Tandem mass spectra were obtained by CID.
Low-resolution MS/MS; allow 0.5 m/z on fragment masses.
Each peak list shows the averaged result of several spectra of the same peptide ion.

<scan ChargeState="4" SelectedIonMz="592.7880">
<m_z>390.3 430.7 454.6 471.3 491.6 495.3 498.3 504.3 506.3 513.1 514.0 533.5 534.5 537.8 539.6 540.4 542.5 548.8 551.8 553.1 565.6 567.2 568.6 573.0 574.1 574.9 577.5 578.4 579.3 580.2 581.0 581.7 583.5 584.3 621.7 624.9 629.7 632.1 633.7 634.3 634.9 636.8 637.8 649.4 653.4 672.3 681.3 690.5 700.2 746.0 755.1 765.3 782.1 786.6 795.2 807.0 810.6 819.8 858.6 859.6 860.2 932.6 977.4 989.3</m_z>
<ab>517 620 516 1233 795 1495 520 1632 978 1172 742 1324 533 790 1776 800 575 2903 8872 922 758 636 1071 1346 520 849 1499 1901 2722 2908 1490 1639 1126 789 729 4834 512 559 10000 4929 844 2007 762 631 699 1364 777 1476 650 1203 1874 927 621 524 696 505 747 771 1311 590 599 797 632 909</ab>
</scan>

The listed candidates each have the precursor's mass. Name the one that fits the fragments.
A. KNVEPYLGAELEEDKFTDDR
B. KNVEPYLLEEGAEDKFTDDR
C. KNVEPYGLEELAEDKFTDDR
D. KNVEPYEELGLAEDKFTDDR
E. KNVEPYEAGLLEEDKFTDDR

D.

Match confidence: near certain
Explained peaks: y4 (506.3); y5 +F (653.4); y9^2 (548.8); y11^2 +GL (634.3); y12^2 +L (690.5); y13^2 +E (755.1); b4 (471.3); b8 (989.3); b8^2 (495.3); b9^2 +L (551.8); b10^2 +G (580.2); b11^2 +L (636.8); b12^2 +A (672.3); b15^2 +EDK (858.6); y11-18^2 (624.9)